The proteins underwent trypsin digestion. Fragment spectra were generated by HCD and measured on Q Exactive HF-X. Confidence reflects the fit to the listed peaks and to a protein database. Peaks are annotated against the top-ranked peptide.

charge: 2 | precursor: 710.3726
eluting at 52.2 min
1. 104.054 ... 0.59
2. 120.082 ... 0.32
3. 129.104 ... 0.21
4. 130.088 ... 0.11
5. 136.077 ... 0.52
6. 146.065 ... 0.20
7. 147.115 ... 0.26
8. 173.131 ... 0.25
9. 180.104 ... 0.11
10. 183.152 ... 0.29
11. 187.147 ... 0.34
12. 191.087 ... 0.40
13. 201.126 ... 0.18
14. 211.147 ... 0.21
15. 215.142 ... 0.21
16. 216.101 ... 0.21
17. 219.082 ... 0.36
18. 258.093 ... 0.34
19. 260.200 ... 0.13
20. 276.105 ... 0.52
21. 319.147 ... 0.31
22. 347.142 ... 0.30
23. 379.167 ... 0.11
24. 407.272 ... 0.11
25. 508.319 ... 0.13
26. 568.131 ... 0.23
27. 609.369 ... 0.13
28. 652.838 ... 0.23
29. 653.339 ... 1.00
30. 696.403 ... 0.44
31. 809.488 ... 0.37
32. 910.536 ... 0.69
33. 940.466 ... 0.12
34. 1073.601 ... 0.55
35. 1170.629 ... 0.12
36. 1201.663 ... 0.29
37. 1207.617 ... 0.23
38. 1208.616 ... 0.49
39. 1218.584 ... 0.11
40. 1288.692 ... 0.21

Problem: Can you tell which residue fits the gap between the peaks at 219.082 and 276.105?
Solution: The distance between the peaks is 57.023, which fits the residue mass of glycine (G), 57.021.

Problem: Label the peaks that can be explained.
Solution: 147.115 is y1 | 260.200 is y2 | 407.272 is y3 | 508.319 is y4 | 609.369 is y5 | 696.403 is y6 | 809.488 is y7 | 910.536 is y8 | 1073.601 is y9 | 1201.663 is y11 | 1288.692 is y12 | 219.082 is b2 | 276.105 is b3 | 347.142 is b4 | 129.104 is y1-H2O | 130.088 is y1-NH3 | 258.093 is b3-H2O | 191.087 is a2 | 319.147 is a4 | 173.131 is int(LS-CO) | 187.147 is int(TL-CO) | 201.126 is int(LS) | 215.142 is int(TL) | 216.101 is int(SGA) | 379.167 is int(SGAY) | 104.054 is immonium M | 120.082 is immonium F | 136.077 is immonium Y

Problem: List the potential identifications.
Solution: MSGAYTLSTTFIK, 0.99

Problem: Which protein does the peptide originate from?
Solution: Penicillin-binding protein 2 (KII88_02295, A0AB35FXR7, Leuconostoc gelidum), residues 189 to 201 (not unique: other genes encoding it, 2).

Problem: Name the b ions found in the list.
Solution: b2, b3 and b4.